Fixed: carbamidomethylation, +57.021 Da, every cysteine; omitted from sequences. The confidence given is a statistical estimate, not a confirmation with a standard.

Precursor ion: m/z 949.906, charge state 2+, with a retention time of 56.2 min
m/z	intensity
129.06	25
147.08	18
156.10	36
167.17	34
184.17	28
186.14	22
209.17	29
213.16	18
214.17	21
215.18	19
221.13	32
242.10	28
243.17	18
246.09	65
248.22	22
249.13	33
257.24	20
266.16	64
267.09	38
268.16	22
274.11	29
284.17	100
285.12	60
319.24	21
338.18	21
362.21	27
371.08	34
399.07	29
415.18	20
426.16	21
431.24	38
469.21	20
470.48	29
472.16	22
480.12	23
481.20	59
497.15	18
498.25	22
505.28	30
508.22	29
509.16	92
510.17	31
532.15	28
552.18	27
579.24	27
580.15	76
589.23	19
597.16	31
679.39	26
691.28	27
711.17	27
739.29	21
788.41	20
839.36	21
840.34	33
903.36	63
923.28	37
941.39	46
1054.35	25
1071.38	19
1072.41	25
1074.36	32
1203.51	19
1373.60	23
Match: QMEHAMETMMFTFHK
Conf.: very strong
PTMs: none
Formula: C82H123N21O23S4
Calculated mass: 1897.7984 Da
Share of listed intensity explained: 42%
Cleavages seen: 8 of 14
Protein: Protein S100-A10 (S100A10, P60903)
Precursor neutral mass: 1897.797 Da
Cleavage: one end was not made by the enzyme
Identified fragments: y(2) = 284.17 | b(4)-NH3 = 509.16 | b(5)-NH3 = 580.15 | y(2)-H2O = 266.16 | y(7) = 941.39 | y(3) = 431.24 | b(3)-H2O = 371.08 | b(5) = 597.16 | b(4)-NH3 13C = 510.17 | b(4)-H2O = 508.22 | b(2)-H2O = 242.10 | y(4) = 532.15 | b(6)-NH3 = 711.17 | b(5)-H2O = 579.24 | y(5) = 679.39 | b(9)-NH3 = 1072.41 | y(1)-H2O = 129.06 | y(11) = 1373.60 | a(4) = 498.25 | b(7)-H2O = 839.36 | b(9)-H2O = 1071.38 | b(10)-NH3 = 1203.51 | y(1) = 147.08

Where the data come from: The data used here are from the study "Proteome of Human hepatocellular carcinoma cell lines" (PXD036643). The sample was obtained from Homo sapiens. The sample: run type: fraction series; strain: HCCLM3; material: cultured cells; health: hepatocellular carcinoma; medium: DMEM with 10% fetal bovine serum; extract: whole-cell lysate tryptic peptides, high-pH reversed-phase fractionated; fraction: 6. Cleaved with trypsin. Instrument used: Q Exactive HF. Fragmentation used: HCD. Fragment masses are of low resolution, good to about 0.5 m/z.